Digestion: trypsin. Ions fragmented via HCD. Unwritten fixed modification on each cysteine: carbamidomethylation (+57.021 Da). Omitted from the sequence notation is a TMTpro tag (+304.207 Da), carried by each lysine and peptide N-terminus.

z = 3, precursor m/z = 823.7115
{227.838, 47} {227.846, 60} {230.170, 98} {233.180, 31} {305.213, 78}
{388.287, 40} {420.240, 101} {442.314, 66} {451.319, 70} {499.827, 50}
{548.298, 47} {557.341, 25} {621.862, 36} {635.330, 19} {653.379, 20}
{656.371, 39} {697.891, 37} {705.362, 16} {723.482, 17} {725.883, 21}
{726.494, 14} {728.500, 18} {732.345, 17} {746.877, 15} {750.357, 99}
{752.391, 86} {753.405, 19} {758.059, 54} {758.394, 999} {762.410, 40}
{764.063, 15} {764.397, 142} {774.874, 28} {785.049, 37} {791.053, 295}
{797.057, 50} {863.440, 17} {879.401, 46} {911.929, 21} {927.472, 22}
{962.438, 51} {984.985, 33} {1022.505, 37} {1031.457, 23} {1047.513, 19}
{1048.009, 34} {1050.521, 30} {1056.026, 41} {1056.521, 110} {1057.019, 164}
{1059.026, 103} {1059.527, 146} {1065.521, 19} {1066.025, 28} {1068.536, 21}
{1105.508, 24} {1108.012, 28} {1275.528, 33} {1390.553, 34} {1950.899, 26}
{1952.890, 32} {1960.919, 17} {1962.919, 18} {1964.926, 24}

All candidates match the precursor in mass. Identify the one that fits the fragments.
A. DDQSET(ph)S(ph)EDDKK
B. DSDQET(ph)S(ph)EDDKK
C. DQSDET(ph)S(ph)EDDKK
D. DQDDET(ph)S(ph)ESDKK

The answer is C.

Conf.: 99%
Identified fragments: y1 451.32; y2^2 442.31; y3^2 499.83; y4^2 557.34; y5^2 621.86; y6^2 705.36; b1 420.24; b2 548.30; b3 635.33; b4 750.36; b5 879.40; y6-H3PO4^2 656.37; y7-H3PO4^2 746.88; b4-H2O 732.35; b6-H3PO4 962.44; precursor-H3PO4^3 791.05; tag ion 305.21